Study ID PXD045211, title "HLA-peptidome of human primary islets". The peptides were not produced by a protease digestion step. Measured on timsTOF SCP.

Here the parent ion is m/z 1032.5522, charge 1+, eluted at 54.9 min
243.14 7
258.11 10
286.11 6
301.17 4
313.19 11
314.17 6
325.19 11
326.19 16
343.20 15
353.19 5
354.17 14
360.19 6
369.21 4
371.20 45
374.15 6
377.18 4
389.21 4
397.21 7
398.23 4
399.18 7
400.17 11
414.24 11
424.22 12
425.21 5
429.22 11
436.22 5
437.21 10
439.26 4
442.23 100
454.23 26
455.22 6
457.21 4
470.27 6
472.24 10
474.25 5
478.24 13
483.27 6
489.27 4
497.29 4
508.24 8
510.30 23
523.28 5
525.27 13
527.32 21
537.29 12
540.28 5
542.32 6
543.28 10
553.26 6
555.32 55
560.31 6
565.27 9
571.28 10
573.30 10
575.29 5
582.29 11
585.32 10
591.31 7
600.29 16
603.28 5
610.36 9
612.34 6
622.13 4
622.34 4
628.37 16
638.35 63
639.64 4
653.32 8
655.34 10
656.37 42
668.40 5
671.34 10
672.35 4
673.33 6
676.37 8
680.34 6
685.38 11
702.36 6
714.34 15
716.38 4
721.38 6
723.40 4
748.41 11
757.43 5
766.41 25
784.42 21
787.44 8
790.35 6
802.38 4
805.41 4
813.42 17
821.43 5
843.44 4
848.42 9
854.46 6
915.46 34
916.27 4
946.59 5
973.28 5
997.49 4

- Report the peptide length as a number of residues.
  9 amino acid residues.

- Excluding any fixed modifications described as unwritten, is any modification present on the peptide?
  Modifications to report: none.

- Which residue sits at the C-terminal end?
  Valine (V)

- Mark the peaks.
  b3 at 313.19; internal-LTQ-H2O at 325.19; internal-LTQ at 343.20; internal-LQE-H2O at 353.19; internal-LQE at 371.20; y3 at 377.18; a4 at 414.24; b4-H2O at 424.22; b4-NH3 at 425.21; b4 at 442.23; internal-QELT at 472.24; internal-LTQM at 474.25; y4 at 478.24; a5 at 527.32; b5 at 555.32; y5-H2O at 573.30; y5 at 591.31; a6 at 628.37; b6-H2O at 638.35; b6 at 656.37; y6-H2O at 702.36; b7-H2O at 766.41; b7 at 784.42; y7 at 848.42; b8 at 915.46

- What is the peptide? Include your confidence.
  - ALQELTQMV | 99%

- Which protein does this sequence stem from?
  Protein capicua homolog (CIC, Q96RK0), residues 1281 to 1289.

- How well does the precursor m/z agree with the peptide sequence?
  We calculate m/z 1032.5394, so the error is +12.4 ppm.

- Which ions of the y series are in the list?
  y3, y4, y5 and y7.

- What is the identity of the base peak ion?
  The signal at m/z 442.23 corresponds to b4, namely the first 4 residues (ALQE), charge 1+.